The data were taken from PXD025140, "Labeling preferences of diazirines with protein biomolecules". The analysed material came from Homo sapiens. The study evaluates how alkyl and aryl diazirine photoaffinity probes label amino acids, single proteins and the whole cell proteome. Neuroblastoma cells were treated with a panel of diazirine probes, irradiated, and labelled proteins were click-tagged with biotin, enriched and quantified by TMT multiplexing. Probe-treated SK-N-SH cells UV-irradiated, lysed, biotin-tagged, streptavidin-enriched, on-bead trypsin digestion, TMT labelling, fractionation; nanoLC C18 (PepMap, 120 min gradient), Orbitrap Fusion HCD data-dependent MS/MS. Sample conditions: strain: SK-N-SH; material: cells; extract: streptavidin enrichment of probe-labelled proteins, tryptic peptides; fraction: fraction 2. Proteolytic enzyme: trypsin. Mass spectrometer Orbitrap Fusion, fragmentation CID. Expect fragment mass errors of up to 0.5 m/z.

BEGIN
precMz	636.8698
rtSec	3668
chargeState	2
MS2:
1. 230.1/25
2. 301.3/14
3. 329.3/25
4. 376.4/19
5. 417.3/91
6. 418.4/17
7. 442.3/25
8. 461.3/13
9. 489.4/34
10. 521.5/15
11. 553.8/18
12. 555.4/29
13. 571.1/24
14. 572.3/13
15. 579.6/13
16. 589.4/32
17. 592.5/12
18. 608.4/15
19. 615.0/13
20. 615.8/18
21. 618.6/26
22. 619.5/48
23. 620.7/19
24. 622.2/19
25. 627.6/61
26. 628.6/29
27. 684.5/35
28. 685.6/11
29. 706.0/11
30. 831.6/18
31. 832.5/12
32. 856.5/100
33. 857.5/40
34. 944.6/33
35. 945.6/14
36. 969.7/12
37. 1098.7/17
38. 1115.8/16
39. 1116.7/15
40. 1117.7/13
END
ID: [+229.1629]-VIIEGDLER
Probability: 99%
Competing matches: none in contention
Modifications: a TMT 6/10/11-plex tag on the N-terminus | Chemical formula: C53[13C]4H98N13[15N]O18 | Calculated monoisotopic mass: 1271.7288 Da | Error: -3.0 ppm | Matched intensity: 58% | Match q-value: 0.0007 | Source protein: Tropomyosin alpha-3 chain (TPM3, P06753) | Location: 171-179 | Organism: Homo sapiens | Observed mass: 1271.725 Da | Specificity: one end was not made by the enzyme
Peaks accounted for:
y3 417.3
y5 589.4
y7 831.6
y8 944.6
b1 329.3
b2 442.3
b3 555.4
b4 684.5
b6 856.5
b7 969.7
b8 1098.7
a1 301.3
prec-18^2+ 627.6
y3 isotope 418.4
b4 isotope 685.6
y7 isotope 832.5
b6 isotope 857.5
y8 isotope 945.6